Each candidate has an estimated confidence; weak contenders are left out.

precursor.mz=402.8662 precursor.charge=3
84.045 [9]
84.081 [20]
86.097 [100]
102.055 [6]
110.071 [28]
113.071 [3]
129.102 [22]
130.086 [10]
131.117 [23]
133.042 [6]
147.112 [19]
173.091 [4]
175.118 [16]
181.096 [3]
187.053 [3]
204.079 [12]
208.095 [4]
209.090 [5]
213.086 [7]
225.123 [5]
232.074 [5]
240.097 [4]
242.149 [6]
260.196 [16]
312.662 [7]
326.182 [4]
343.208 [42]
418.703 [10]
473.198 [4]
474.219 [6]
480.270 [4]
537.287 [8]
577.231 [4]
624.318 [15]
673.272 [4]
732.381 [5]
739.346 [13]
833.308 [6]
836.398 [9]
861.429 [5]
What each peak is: 84.045 imm. E-H2O | 86.097 imm. L/I | 102.055 imm. E | 110.071 imm. H | 175.118 y_1+ | 213.086 PD internal | 225.123 b_2-NH3+ | 242.149 b_2+ | 312.662 y_6++ | 326.182 y_3-NH3+ | 343.208 y_3+ | 418.703 y_8++ | 474.219 y_9-H2O++ | 480.270 y_4+ | 537.287 y_5+ | 624.318 y_6+ | 739.346 y_7+ | 836.398 y_8+
Sequence: LQEPDSGHPAR
Confidence in the match: almost certain
Other contenders: nothing close
Modifications: none; Elemental formula: C50H79N17O18; Matched intensity: 61%; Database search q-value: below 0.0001; Source protein: HP domain-containing protein (MEDL_37849, A0A8S3SYM4); Organism: Mytilus edulis; Observed mass: 1205.577 Da; Order not shown by the fragments: L1-Q2, P9-A10

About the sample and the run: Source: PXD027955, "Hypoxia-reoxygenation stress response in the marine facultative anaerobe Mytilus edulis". Sample origin: Mytilus edulis. Conditions of this sample: material: digestive gland mitochondria; extract: phosphoprotein enrichment; treatment: normoxic control. The digest was prepared with trypsin. MS instrument: Q Exactive.